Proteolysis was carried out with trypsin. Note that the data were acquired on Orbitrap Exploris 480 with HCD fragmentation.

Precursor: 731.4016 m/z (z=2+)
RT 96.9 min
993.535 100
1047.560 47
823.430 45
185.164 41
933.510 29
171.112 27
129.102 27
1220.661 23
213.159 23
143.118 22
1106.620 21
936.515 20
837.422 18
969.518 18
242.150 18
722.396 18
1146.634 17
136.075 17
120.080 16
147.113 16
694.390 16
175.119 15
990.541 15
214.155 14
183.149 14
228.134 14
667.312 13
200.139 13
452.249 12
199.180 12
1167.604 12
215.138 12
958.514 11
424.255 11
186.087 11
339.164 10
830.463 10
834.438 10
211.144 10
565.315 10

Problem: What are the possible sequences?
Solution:
  GLANLGIESVFVSR - 90%

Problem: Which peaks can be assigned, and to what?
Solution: 120.08 (Imm-F); 143.12 (a2); 171.11 (b2); 175.12 (y1); 186.09 (int AN); 200.14 (int NL-CO); 214.16 (a3); 228.13 (int NL); 242.15 (b3); 339.16 (b4-NH3); 452.25 (b5-NH3); 694.39 (y6); 722.40 (parent-H2O 2+); 823.43 (y7); 936.52 (y8); 993.54 (y9); 1106.62 (y10); 1220.66 (y11)

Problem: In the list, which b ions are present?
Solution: b2 and b3.

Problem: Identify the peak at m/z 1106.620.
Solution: m/z 1106.620: y10, the last 10 residues (LGIESVFVSR), charge 1+.

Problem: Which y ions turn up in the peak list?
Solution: y1, y6, y7, y8, y9, y10 and y11.

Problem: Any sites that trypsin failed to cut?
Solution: It has none.